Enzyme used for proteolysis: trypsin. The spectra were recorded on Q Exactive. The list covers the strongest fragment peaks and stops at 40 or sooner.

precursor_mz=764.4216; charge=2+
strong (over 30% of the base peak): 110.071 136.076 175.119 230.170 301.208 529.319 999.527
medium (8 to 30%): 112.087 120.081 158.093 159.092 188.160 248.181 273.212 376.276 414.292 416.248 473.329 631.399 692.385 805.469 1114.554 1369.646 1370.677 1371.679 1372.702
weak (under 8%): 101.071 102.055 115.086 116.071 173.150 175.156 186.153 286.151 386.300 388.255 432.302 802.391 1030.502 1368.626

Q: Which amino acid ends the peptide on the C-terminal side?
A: R (arginine).

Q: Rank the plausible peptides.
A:
1. [+229.1629]-AIN[+0.9840]YLISGYQR (99%)

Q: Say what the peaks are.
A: imm Q at 101.071 | imm R-NH3 at 112.087 | imm Y at 136.076 | y_1-NH3 at 158.093 | y_1 at 175.119 | tag ion at 230.170 | a_1 at 273.212 | y_2-NH3 at 286.151 | b_1 at 301.208 | a_2 at 386.300 | b_2 at 414.292 | b_3 at 529.319 | b_4 at 692.385 | b_5 at 805.469 | y_8 at 999.527 | y_9 at 1114.554

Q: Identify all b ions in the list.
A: b1, b2, b3, b4 and b5.

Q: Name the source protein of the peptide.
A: Pregnancy zone protein-like (LOC611458, A0A8P0NTM6), residues 1007 to 1017 (shared; other genes: 10).